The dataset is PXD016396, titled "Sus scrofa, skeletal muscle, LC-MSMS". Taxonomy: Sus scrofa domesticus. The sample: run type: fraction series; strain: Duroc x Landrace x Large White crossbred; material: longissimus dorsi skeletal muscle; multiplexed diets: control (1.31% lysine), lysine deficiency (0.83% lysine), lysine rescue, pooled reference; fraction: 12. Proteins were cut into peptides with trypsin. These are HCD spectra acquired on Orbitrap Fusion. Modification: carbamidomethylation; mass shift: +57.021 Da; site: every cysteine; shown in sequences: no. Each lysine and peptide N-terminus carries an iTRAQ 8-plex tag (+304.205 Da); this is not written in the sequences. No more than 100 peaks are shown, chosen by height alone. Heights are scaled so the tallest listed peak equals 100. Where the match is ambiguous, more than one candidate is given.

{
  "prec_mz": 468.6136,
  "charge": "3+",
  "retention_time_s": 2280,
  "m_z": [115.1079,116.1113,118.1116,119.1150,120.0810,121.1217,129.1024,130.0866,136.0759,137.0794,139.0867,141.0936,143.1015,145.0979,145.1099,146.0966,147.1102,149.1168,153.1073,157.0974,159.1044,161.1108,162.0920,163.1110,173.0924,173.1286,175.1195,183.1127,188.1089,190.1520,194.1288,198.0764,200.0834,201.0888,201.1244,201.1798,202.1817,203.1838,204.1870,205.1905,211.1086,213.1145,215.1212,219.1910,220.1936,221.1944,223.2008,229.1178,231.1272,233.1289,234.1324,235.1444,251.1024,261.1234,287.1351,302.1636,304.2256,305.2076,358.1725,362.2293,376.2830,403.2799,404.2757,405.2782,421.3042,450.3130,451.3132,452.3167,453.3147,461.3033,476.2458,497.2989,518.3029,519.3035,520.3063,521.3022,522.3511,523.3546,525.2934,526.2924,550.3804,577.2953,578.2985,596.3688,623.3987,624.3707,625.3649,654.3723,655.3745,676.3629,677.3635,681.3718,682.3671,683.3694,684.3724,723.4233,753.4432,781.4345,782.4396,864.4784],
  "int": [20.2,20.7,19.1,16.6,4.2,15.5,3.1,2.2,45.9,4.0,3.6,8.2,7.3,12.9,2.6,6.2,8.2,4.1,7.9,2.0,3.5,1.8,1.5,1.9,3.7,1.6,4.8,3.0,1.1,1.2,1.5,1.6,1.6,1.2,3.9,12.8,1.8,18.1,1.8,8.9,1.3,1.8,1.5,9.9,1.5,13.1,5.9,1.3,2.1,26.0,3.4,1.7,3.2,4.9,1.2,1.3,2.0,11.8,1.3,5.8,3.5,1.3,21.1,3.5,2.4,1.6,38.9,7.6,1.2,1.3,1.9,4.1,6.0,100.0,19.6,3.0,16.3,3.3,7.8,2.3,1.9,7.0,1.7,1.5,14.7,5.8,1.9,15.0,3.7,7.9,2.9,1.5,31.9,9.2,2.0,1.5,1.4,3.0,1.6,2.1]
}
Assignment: VDYVTAK 98%
Mods: only the fixed ones; Calculated mass: 1402.8281 Da; Precursor mass error: -6.5 ppm; Bond coverage: 6 of 6; Observed mass: 1402.819 Da
Peaks accounted for:
115.1079 → reporter
116.1113 → reporter
118.1116 → reporter
119.1150 → reporter
121.1217 → reporter
136.0759 → immonium Y
137.0794 → immonium Y M+1
145.0979 → int TA-CO
173.0924 → int TA
376.2830 → a1
404.2757 → b1
405.2782 → b1 M+1
451.3132 → y1
452.3167 → y1 M+1
519.3035 → b2
520.3063 → b2 M+1
522.3511 → y2
523.3546 → y2 M+1
623.3987 → y3
654.3723 → a3
655.3745 → a3 M+1
682.3671 → b3
683.3694 → b3 M+1
684.3724 → b3 M+2
753.4432 → a4
781.4345 → b4
782.4396 → b4 M+1
864.4784 → b5-H2O